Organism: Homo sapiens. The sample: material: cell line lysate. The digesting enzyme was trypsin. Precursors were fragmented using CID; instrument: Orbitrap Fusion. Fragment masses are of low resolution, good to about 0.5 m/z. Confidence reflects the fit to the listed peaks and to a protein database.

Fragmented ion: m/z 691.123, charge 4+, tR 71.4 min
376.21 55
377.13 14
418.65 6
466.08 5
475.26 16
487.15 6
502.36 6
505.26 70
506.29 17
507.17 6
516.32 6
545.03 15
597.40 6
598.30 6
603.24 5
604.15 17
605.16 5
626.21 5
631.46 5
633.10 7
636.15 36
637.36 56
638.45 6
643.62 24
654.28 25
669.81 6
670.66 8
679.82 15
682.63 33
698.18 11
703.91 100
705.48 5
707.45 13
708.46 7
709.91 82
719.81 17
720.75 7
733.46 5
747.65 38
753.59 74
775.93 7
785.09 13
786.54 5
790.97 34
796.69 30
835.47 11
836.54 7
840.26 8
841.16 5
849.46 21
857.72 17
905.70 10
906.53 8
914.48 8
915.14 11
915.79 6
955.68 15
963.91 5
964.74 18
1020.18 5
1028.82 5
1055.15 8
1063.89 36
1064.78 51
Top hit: [+229.1629]-IYNLGTGTGYSVLQMVQAMEK[+229.1629]
Certainty: 90%
Modifications: a TMT 6/10/11-plex tag on the N-terminus and a TMT 6/10/11-plex tag on K21
Molecular formula: C117[13C]8H203N27[15N]2O36S2
Calculated mass: 2760.4596 Da
Share of listed intensity explained: 26%
Bonds covered: 9 of 20
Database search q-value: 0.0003
Protein: UDP-glucose 4-epimerase (GALE, Q14376)
Protein positions: 266-286
Organism: Homo sapiens
Stretches of unproven order: I1-L4, G5-L13
Annotation: {"y1": 376.21, "y2": 505.26, "y3": 636.15, "y4": 707.45, "y5": 835.47, "b4": 733.46, "b13^2+": 785.09, "b14^2+": 849.46, "b15^2+": 914.48, "b18^2+": 1063.89, "b3-17": 603.24, "b15-18^2+": 905.70, "y1 isotope": 377.13, "y4 isotope": 708.46, "y5 isotope": 836.54}